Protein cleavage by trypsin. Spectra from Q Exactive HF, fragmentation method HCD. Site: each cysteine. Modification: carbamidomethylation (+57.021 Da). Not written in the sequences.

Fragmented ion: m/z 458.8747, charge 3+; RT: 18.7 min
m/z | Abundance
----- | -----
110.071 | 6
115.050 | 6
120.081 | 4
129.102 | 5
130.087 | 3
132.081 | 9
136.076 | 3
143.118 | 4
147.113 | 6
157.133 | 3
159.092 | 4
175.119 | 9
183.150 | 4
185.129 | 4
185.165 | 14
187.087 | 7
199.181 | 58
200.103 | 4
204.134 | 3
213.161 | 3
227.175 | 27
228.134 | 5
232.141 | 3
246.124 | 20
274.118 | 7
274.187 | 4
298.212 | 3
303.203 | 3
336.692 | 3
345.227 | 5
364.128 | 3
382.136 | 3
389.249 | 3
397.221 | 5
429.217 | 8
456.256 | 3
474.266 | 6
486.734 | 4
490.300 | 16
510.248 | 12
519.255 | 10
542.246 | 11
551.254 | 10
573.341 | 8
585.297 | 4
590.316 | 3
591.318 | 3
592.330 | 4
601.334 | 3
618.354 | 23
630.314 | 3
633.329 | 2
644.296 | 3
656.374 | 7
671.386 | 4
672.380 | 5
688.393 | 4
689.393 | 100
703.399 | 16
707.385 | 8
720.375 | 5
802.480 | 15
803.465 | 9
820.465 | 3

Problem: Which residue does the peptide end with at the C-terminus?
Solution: Arginine, symbol R.

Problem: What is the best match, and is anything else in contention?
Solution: SWEDHM[+15.9949]VEIGR - confident, 99%

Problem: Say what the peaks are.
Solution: 110.071 is Imm-H, 159.092 is Imm-W, 175.119 is y1, 232.141 is y2, 246.124 is a2, 274.118 is b2, 345.227 is y3, 397.221 is y7-64^2, 429.217 is y7^2, 456.256 is y4-18, 474.266 is y4, 486.734 is y8^2, 519.255 is y9-64^2, 542.246 is y9-18^2, 551.254 is y9^2, 573.341 is y5, 644.296 is y10^2, 656.374 is y6-64, 720.375 is y6
Apparently also in the isolation window: LLAQTTLR, charge 2, m/z 458.28; its peaks: 227.175 is b2, 298.212 is b3, 389.249 is y3, 490.300 is y4, 618.354 is y5, 689.393 is y6, 802.480 is y7